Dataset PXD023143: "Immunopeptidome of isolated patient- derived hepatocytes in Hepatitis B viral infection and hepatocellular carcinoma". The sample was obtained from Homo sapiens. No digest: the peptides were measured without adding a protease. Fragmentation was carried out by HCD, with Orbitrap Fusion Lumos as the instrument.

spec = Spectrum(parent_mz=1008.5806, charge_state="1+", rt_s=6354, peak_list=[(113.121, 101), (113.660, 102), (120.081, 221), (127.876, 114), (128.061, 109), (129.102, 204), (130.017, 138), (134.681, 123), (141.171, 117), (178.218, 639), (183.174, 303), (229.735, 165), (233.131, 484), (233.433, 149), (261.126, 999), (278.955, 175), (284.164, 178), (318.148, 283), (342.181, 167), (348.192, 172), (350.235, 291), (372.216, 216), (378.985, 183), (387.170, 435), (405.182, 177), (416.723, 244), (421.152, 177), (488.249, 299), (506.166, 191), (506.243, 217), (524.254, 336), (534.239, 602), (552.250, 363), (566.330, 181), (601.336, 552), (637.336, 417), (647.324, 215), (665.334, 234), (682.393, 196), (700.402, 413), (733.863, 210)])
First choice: M(ox)LGSFIVLL (prob. 0.99)
Modified residues: oxidation on M1; Formula: C48H81N9O12S; Calculated mass: 1007.5725 Da; Bond coverage: 5 of 8; From protein: Probable small intestine urate exporter (SLC17A4, Q9Y2C5); Taxon: Homo sapiens; Observed mass: 1007.573 Da
Peaks accounted for:
- b2, 261.126
- b5-18, 534.239
- b6-64, 601.336
- a2, 233.131
- b4-18, 387.170
- a6, 637.336
- b7-64, 700.402
- b5, 552.250
- a5, 524.254
- b5-64, 488.249
- b3, 318.148
- b6, 665.334
- F immonium, 120.081
- b6-18, 647.324
- b4, 405.182
- int(SFI), 348.192